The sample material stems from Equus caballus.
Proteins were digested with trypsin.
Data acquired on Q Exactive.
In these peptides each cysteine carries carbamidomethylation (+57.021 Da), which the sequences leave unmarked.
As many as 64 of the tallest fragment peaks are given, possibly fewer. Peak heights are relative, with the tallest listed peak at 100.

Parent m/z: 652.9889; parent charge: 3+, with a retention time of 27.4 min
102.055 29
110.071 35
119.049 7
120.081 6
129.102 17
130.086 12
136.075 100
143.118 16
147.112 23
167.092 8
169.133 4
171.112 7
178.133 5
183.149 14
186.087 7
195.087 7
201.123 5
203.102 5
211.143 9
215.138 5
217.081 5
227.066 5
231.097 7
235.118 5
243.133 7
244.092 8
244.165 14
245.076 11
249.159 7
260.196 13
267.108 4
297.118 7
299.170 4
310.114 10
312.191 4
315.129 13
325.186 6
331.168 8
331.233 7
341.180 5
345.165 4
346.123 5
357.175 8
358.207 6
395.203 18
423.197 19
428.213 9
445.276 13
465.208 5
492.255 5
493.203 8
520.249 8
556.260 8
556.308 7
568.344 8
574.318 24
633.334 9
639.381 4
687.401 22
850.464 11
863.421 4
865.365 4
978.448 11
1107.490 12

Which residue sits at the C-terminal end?
Lysine, symbol K.

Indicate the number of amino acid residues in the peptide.
Length: 17 residues.

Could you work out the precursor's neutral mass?
Mass (neutral) 1955.945 Da, computed as (m/z − 1.00728) × 3.

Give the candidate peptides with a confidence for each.
LDGHPITEDEYLENALK
Estimated probability: 99%
Other contenders: none

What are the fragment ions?
147.11 is y1 | 260.20 is y2 | 331.23 is y3 | 445.28 is y4 | 574.32 is y5 | 687.40 is y6 | 850.46 is y7 | 423.20 is b4 | 520.25 is b5 | 633.33 is b6 | 863.42 is b8 | 978.45 is b9 | 1107.49 is b10 | 129.10 is y1-H2O | 130.09 is y1-NH3 | 556.31 is y5-H2O | 201.12 is a2 | 395.20 is a4 | 492.26 is a5 | 167.09 is GH-CO internal | 183.15 is PI-CO internal | 186.09 is NA internal | 195.09 is GH internal | 203.10 is TE-CO internal | 211.14 is PI internal | 215.14 is IT internal | 217.08 is ED-CO internal | 227.07 is ED-H2O internal | 231.10 is TE internal | 235.12 is HP internal | 243.13 is LE internal | 244.09 is EN internal | 245.08 is ED internal | 297.12 is ENA-H2O internal | 299.17 is NAL internal | 310.11 is DGH internal | 312.19 is PIT internal | 315.13 is ENA internal | 346.12 is TED internal | 357.18 is LEN internal | 428.21 is LENA internal | 556.26 is PITED internal | 102.06 is E immonium | 110.07 is H immonium | 136.08 is Y immonium

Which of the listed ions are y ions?
y1, y2, y3, y4, y5, y6 and y7.

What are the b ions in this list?
b4, b5, b6, b8, b9 and b10.

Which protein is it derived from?
Guanylate binding protein family member 6 (GBP6, A0A3Q2LTG3), residues 189 to 205 (shared; other genes: 1).